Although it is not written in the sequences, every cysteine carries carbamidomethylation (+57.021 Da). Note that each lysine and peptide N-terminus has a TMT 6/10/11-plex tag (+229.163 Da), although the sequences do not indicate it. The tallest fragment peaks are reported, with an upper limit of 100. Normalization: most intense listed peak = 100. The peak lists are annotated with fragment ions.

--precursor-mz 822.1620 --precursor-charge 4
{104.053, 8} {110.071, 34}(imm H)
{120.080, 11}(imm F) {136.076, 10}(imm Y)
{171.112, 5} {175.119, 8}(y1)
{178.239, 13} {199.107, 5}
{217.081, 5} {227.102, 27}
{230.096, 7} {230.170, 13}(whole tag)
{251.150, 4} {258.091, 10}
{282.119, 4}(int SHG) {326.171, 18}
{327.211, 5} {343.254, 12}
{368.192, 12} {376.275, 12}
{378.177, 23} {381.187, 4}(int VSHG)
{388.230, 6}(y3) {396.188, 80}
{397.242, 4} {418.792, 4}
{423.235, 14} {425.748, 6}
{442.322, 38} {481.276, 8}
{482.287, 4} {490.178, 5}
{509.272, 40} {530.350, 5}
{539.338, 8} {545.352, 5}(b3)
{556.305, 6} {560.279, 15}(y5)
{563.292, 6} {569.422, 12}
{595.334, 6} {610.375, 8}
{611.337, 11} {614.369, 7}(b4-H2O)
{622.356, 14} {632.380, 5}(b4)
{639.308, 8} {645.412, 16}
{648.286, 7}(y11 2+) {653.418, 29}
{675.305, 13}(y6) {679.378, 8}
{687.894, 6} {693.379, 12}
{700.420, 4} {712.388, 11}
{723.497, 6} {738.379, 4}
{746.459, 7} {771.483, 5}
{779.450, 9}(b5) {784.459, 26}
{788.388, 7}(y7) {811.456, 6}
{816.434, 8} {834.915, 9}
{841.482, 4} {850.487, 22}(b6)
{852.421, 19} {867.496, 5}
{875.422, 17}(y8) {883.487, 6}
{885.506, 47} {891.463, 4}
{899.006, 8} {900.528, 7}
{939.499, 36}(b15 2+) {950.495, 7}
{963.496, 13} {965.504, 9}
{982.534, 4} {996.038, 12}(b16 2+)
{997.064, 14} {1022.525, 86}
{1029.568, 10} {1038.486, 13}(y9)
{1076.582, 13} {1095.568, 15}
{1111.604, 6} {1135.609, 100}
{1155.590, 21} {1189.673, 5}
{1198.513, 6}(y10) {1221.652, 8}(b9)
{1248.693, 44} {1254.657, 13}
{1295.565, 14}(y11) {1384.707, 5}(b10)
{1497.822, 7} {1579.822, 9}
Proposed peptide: TTISFALEEYLVSHGIPCYSLDGDNVR
Chance of being right: 99%
Close rivals: none in contention
PTMs: only the fixed ones; Mass error: -1.1 ppm; Matched intensity: 21%; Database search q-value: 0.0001; From protein: 3'-phosphoadenosine 5'-phosphosulfate synthase 2 (PAPSS2, A0ABI7WD07); Location: 67-93; Organism: Felis catus; Observed mass: 3284.619 Da; Order taken from the database: T1-I3, L7-E9, L11-G15, G23-D24, N25-V26

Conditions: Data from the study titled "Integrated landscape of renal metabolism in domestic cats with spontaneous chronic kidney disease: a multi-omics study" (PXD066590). The sample derives from Felis catus. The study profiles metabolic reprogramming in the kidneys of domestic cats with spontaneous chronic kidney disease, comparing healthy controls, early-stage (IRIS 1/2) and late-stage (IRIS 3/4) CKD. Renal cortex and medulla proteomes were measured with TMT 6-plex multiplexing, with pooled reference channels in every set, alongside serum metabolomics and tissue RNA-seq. The protein sample was treated with trypsin for digestion. The experiment used Orbitrap Fusion Lumos as its mass spectrometer.